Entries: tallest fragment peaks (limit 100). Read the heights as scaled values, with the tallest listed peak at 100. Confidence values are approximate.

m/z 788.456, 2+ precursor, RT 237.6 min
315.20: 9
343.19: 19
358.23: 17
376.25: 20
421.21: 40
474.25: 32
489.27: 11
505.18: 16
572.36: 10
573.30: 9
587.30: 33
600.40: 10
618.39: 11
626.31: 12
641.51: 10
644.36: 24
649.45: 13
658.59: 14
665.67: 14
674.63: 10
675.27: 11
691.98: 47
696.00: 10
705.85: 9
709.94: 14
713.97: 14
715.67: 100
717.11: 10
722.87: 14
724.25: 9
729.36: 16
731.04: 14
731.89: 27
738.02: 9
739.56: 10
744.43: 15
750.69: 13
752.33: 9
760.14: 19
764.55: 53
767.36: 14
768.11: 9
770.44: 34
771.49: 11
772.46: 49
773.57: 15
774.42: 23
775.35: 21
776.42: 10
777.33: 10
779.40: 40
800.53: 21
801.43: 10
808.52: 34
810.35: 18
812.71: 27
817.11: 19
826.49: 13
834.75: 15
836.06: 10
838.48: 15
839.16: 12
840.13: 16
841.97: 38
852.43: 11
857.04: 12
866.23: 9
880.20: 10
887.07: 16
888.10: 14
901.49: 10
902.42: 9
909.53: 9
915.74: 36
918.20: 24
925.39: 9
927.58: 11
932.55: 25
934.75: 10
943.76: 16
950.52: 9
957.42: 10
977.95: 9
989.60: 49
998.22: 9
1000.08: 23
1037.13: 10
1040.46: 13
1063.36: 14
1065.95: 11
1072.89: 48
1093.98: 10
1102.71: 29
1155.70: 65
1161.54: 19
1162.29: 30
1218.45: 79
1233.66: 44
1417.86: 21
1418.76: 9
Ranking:
#1 (+229.16)-LMLGPSVLDVFR	almost certain
Modifications: a TMT 6/10/11-plex tag on the N-terminus; Calculated monoisotopic mass: 1574.9057 Da; Explained intensity: 23%; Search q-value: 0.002; Observed mass: 1574.897 Da; Termini: one end was not made by the enzyme; Stretches of unproven order: P5-V7, L8-D9, V10-R12
Peak assignments: 315.20 -> a(1), 343.19 -> b(1), 421.21 -> y(3), 474.25 -> b(2), 587.30 -> b(3), 626.31 -> b(4)-H2O, 644.36 -> b(4), 649.45 -> y(5), 779.40 -> precursor-H2O++, 909.53 -> b(7)-H2O, 927.58 -> b(7), 932.55 -> y(8), 989.60 -> y(9), 1102.71 -> y(10), 1155.70 -> b(9), 1233.66 -> y(11)

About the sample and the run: The biological source of the sample is Rattus norvegicus. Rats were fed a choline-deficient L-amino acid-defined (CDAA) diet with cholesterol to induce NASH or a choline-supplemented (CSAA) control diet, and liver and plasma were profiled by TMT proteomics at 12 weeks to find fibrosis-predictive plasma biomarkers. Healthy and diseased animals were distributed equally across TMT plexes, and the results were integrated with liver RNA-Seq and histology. Experimental condition: strain: Han Wistar (RjHan:WI); time: 12 weeks on diet; diet: CDAA and CSAA animals mixed in one TMT plex. Digestion protease: trypsin. For these measurements the instrument was Orbitrap Fusion Lumos and fragmentation was done by CID. Fragment masses are of low resolution, good to about 0.5 m/z.